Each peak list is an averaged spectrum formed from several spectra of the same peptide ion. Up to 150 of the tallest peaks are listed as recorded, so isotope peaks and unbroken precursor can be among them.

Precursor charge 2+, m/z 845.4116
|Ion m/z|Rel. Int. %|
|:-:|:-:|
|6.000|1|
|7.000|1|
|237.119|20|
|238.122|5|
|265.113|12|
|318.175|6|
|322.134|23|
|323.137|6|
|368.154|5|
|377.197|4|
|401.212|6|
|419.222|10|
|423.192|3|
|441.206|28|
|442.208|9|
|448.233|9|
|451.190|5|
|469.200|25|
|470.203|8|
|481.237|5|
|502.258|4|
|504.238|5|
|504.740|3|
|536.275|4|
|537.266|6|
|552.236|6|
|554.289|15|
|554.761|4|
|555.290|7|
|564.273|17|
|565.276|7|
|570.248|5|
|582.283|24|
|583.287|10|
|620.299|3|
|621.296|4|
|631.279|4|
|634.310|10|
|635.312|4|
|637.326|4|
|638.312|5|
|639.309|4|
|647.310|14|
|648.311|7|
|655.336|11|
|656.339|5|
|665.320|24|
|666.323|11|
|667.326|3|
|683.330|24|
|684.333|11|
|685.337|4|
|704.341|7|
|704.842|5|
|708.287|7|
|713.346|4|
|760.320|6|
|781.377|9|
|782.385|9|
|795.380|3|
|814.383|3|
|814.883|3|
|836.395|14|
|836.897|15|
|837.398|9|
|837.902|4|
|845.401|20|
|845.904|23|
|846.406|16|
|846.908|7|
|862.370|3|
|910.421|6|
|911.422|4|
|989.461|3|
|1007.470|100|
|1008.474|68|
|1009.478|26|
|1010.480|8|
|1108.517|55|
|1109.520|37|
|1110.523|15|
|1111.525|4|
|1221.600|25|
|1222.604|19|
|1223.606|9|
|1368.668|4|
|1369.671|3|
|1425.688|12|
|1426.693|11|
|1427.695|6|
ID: TYGFLTPEFWAETK
Estimated confidence: very high, 99%
Mods: none
Monoisotopic mass: 1688.8086 Da
Peak assignments:
237.12 → a2
238.12 → a2+i
265.11 → b2
318.18 → internal-GFL
322.13 → b3
323.14 → b3+i
368.15 → internal-YGF
377.20 → y3
419.22 → internal-GFLT
441.21 → a4
442.21 → a4+i
448.23 → y4
451.19 → b4-18
469.20 → b4
470.20 → b4+i
481.24 → internal-YGFL
504.24 → y8^2
504.74 → y8^2+i
554.29 → a5
554.76 → y9^2
555.29 → a5+i
564.27 → b5-18
565.28 → b5-18+i
582.28 → b5
583.29 → b5+i
631.28 → internal-PEFWA
634.31 → y5
635.31 → y5+i
655.34 → a6
656.34 → a6+i
665.32 → b6-18
666.32 → b6-18+i
667.33 → b6-18+2i
683.33 → b6
684.33 → b6+i
685.34 → b6+2i
704.34 → y12-18^2
704.84 → y12-18^2+i
713.35 → y12^2
760.32 → internal-PEFWAE
781.38 → y6
782.39 → y6+i
836.40 → precursor-18^2
836.90 → precursor-18^2+i
837.40 → precursor-18^2+2i
837.90 → precursor-18^2+3i
845.40 → precursor^2
845.90 → precursor^2+i
846.41 → precursor^2+2i
846.91 → precursor^2+3i
910.42 → y7
911.42 → y7+i
989.46 → y8-18
1007.47 → y8
1008.47 → y8+i
1009.48 → y8+2i
1010.48 → y8+3i
1108.52 → y9
1109.52 → y9+i
1110.52 → y9+2i
1111.53 → y9+3i
1221.60 → y10
1222.60 → y10+i
1223.61 → y10+2i
1368.67 → y11
1369.67 → y11+i
1425.69 → y12
1426.69 → y12+i
1427.70 → y12+2i

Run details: Sample organism: Zea mays. The fragmentation method was CID.